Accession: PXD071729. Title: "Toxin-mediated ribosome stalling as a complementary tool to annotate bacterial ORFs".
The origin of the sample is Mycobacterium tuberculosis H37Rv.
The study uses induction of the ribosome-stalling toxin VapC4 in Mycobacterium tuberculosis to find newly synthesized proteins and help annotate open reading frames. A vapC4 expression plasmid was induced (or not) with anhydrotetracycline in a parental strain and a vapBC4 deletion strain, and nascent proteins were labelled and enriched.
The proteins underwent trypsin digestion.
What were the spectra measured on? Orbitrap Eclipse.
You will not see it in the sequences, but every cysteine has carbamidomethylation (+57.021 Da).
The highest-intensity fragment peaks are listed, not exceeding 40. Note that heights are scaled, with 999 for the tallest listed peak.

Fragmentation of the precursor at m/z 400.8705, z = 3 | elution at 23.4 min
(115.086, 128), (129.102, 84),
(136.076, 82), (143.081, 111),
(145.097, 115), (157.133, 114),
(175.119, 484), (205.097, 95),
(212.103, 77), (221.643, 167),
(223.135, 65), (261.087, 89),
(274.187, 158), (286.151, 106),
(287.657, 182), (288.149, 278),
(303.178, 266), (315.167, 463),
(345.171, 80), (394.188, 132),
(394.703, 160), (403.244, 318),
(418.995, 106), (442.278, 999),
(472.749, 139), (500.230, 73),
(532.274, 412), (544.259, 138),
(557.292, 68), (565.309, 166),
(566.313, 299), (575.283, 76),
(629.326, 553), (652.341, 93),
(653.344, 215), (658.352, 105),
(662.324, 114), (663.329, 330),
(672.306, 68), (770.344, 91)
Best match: LAQTPDERDR 0.90
Modified residues: none; Matched intensity: 18%; Bond coverage: 4 of 9; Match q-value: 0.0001; Protein: Peptidase M20 domain-containing protein 2 (amiB1, L7N690); Taxon: Mycobacterium tuberculosis; Precursor neutral mass: 1199.590 Da; Order taken from the database: A2-T4, P5-D6, E7-D9
Annotated peaks: a2 at 157.13, y1 at 175.12, y4++ at 288.15, y6++ at 394.19, y8-NH3++ at 500.23, y9++ at 544.26, y5-H2O at 672.31, y6-NH3 at 770.34